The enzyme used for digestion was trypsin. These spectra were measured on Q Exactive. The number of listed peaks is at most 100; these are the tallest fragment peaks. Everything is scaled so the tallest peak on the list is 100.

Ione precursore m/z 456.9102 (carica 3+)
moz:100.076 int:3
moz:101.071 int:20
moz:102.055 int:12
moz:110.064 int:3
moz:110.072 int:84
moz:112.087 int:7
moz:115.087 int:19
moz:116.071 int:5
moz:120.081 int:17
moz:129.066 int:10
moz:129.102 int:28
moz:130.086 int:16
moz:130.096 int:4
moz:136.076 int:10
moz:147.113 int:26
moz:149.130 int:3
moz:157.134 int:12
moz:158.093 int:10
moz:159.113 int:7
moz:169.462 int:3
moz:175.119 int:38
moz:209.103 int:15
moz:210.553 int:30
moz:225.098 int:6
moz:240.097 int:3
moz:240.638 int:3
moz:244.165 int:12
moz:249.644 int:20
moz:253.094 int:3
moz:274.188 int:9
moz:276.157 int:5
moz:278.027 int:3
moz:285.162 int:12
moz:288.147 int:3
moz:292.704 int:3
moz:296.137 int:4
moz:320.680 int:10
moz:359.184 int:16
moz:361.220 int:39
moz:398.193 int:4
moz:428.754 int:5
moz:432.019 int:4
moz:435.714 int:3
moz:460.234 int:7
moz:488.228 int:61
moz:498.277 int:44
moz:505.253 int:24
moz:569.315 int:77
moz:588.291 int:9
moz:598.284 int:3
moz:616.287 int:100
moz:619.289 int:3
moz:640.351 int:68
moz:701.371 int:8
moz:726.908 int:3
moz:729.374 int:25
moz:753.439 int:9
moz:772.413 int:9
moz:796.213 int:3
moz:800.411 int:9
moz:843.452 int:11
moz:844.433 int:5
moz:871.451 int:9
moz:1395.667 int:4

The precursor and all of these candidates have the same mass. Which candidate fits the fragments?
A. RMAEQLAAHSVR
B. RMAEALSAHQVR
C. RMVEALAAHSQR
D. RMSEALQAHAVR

Choice A (RMAEQLAAHSVR). Matched b and y ions by option: 17 for A, 5 for B, 2 for C and 3 for D.

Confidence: 99%
Fragment matches: 101.071 immonium Q; 102.055 immonium E; 110.072 immonium H; 112.087 immonium R-NH3; 158.093 y1-NH3; 175.119 y1; 209.103 AH internal; 225.098 HS internal; 240.638 y4-H2O++; 249.644 y4++; 274.188 y2; 276.157 y5-H2O++; 285.162 y5++; 288.147 b2; 296.137 AHS internal; 320.680 y6++; 359.184 b3; 361.220 y3; 460.234 a4; 488.228 b4; 498.277 y4; 569.315 y5; 588.291 a5; 598.284 b5-H2O; 616.287 b5; 640.351 y6; 729.374 b6; 753.439 y7; 772.413 a7; 800.411 b7; 843.452 a8; 871.451 b8